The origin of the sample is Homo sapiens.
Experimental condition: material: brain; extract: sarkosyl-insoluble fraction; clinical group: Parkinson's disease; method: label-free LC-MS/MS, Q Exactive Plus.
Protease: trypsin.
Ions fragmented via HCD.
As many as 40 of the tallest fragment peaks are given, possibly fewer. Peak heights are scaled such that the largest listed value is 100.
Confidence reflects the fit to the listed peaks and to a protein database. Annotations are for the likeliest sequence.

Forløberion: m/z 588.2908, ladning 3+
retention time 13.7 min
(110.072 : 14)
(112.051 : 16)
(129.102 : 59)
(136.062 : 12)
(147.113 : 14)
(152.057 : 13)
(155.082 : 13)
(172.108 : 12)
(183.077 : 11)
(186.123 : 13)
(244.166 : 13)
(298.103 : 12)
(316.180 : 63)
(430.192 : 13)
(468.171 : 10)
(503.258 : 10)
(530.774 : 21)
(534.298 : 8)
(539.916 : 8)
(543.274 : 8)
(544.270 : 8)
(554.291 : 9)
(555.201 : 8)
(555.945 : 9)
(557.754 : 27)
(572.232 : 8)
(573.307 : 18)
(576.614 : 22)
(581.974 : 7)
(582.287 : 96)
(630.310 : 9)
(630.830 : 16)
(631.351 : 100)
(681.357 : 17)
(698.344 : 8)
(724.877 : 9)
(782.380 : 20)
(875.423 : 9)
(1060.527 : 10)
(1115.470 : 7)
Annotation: 147.113: y1 +K | 534.298: y5 | 631.351: y6 +P | 316.180: y6++ | 875.423: y8 +ED | 1060.527: y10 +GK | 530.774: y10++ | 630.830: y12++ +SI | 681.357: y13++ +T | 724.877: y14++ +S | 782.380: y15++ +D | 129.102: y1-H2O | 183.077: b2-NH3 | 298.103: b3-NH3 | 572.232: b6-H2O | 1115.470: b11-NH3 | 557.754: b11-H2O++ | 172.108: a2 | 582.287: prec-H2O+++ | 155.082: internal PG | 186.123: internal GK | 430.192: internal GKED
Candidate: QADSTSIGKEDPGSSRK
How sure: secure, 99%
Molecular formula: C70H119N23O30
Intensity explained: 74%
From protein: G protein-regulated inducer of neurite outgrowth 1 (GPRIN1, Q7Z2K8)
Residues: 160-176
Protein's organism: Homo sapiens
Residues the ladder does not order: Q1-A2, S6-I7, G8-K9, E10-D11, G13-R16